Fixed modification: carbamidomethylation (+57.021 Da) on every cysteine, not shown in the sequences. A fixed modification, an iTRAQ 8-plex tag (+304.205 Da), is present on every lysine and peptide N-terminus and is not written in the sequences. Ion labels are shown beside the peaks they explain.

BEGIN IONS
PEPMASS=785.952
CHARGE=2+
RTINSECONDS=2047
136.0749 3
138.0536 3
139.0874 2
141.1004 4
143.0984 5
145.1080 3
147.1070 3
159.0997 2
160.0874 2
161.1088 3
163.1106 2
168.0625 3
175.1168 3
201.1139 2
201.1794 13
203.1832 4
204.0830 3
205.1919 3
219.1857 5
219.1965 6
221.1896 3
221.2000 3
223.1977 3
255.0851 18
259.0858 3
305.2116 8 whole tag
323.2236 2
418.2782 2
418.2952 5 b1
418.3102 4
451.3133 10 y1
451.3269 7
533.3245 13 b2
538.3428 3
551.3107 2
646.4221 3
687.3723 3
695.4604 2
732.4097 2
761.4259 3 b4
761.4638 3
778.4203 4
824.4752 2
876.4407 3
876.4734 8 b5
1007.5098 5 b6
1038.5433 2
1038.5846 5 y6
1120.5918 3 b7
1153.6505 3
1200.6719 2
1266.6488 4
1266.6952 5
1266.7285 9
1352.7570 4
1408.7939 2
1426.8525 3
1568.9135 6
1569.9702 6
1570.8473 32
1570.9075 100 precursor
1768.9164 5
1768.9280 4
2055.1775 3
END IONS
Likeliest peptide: LDLDDMIK (90%)
PTMs: only the fixed ones | Explained intensity: 40% | Cleavages seen: 6 of 7 | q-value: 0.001 | Observed mass: 1569.889 Da | Stretches of unproven order: L3-D4

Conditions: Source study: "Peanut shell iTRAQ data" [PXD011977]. Organism(s): Arachis hypogaea. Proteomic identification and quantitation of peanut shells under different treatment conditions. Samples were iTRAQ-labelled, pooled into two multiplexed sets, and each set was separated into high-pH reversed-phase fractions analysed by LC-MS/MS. Recorded for this sample: run type: fraction series; material: shell; extract: high-pH reversed-phase peptide fraction; itraq channels: mixed treatment conditions. The digestion used trypsin. Analysis was carried out on TripleTOF 5600.